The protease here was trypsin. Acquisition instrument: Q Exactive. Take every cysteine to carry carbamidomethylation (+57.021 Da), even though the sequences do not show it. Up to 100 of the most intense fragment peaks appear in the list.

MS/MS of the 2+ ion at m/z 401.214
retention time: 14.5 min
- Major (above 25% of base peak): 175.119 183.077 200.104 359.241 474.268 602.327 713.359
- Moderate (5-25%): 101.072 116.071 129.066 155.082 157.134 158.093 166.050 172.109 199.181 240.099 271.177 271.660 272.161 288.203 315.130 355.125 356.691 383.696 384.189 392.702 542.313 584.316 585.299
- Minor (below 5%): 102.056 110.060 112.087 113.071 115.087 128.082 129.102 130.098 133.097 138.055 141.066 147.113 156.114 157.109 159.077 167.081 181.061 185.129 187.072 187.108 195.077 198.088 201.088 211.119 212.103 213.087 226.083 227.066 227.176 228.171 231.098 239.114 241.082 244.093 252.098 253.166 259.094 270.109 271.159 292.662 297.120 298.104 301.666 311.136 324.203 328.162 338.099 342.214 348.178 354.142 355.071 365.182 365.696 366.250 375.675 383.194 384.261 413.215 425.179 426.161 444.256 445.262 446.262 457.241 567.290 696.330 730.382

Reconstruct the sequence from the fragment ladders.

A neutral mass of 800.413 Da follows from the precursor at m/z 401.214 with charge 2+.

y ions in order from the C-terminus, measured from water plus a proton (19.018):
y1 175.119: +156.101 = R
y2 288.203: +113.084 = L/I
y3 359.241: +71.038 = A
y4 474.268: +115.027 = D
y5 602.327: +128.059 = Q
y6 730.382: +128.055 = Q
Between the last y ion and the whole peptide (MH+): 71.04 = A

b series read N-terminus first; origin at a proton (1.007):
b2 200.104: +199.097 = possibly A + Q (order not shown)
b3 328.162: +128.058 = Q

With a calculated mass of 800.414 Da, AQQDAIR is the matched peptide. Telling L from I takes more than these masses.

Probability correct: 0.99
Peaks accounted for:
| m/z | ion |
|---|---|
| 602.33 | y(5) |
| 175.12 | y(1) |
| 200.10 | b(2) |
| 359.24 | y(3) |
| 183.08 | b(2)-NH3 |
| 474.27 | y(4) |
| 713.36 | y(6)-NH3 |
| 356.69 | y(6)-H2O++ |
| 585.30 | y(5)-NH3 |
| 101.07 | immonium Q |
| 288.20 | y(2) |
| 158.09 | y(1)-NH3 |
| 271.18 | y(2)-NH3 |
| 392.70 | precursor-NH3++ |
| 315.13 | int(QDA) |
| 584.32 | y(5)-H2O |
| 157.13 | int(AI-CO) |
| 172.11 | a(2) |
| 244.09 | int(QD) |
| 159.08 | int(DA-CO) |
| 365.70 | y(6)++ |
| 112.09 | immonium R-NH3 |
| 292.66 | y(5)-H2O++ |
| 426.16 | b(4)-NH3 |
| 301.67 | y(5)++ |
| 187.07 | int(DA) |
| 328.16 | b(3) |
| 185.13 | int(AI) |
| 457.24 | y(4)-NH3 |
| 157.11 | y(1)-H2O |
| 311.14 | b(3)-NH3 |
| 342.21 | y(3)-NH3 |
| 425.18 | b(4)-H2O |
| 730.38 | y(6) |